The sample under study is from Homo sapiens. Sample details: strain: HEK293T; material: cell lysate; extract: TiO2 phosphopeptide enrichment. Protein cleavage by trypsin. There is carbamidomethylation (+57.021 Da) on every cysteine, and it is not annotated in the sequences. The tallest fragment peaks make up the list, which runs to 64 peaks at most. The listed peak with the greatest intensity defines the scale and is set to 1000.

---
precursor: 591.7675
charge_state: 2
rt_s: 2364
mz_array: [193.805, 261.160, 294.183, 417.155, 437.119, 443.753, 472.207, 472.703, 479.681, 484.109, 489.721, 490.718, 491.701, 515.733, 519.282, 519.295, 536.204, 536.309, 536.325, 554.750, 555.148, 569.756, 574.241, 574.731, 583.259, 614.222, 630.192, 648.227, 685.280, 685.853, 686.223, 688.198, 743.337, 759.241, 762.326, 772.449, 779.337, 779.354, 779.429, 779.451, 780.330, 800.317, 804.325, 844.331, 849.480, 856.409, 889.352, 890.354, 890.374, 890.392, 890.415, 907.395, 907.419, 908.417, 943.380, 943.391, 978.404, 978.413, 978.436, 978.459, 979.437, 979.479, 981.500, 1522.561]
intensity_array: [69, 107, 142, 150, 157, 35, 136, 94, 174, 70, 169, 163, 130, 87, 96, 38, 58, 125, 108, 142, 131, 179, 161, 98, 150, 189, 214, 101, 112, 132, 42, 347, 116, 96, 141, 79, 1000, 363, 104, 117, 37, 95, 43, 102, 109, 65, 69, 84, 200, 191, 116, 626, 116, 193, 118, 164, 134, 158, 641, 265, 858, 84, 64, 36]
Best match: GFAQY(ph)ELFK
Confidence: secure
Share of listed intensity explained: 35%
Bond coverage: 5 of 8
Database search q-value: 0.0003
Source protein: Protein zwilch homolog (ZWILCH, Q9H900)
Protein positions: 202-210
Protein's organism: Homo sapiens
Measured neutral mass: 1181.520 Da
Interpreted peaks: 294.183 is y2, 536.309 is y4, 779.337 is y5, 907.395 is y6, 978.436 is y7, 489.721 is y7^2, 889.352 is b7, 519.282 is y4-NH3, 890.374 is y6-NH3, 630.192 is b5-NH3, 759.241 is b6-NH3, 583.259 is precursor-NH3^2, 614.222 is int(QY(ph)EL)